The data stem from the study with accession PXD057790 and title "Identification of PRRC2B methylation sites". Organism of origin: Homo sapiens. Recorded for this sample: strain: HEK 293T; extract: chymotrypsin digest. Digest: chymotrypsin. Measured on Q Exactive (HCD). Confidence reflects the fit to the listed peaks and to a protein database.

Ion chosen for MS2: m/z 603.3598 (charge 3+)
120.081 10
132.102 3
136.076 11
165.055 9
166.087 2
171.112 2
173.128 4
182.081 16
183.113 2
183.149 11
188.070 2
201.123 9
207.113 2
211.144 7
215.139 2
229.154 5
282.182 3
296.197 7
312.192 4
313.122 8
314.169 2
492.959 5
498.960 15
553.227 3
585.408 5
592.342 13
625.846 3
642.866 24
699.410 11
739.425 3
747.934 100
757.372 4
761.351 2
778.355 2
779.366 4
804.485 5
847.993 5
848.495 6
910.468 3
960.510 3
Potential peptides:
1. LSIPITPERTDIARLL (very strong)
Modified residues: none; Bonds covered: 8 of 15; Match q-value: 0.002; Specificity: one end was not made by the enzyme
Labelled peaks: 132.10 -> y1, 173.13 -> a2, 183.11 -> b2-H2O, 183.15 -> internal IP-CO, 201.12 -> b2, 211.14 -> internal IP, 215.14 -> internal IT, 296.20 -> b3-H2O, 312.19 -> internal PIT, 498.96 -> y13³⁺, 585.41 -> y5, 592.34 -> y10²⁺, 642.87 -> y11²⁺, 699.41 -> y12²⁺, 739.43 -> y13-NH3²⁺, 747.93 -> y13²⁺, 847.99 -> y15²⁺, 848.50 -> y15²⁺+i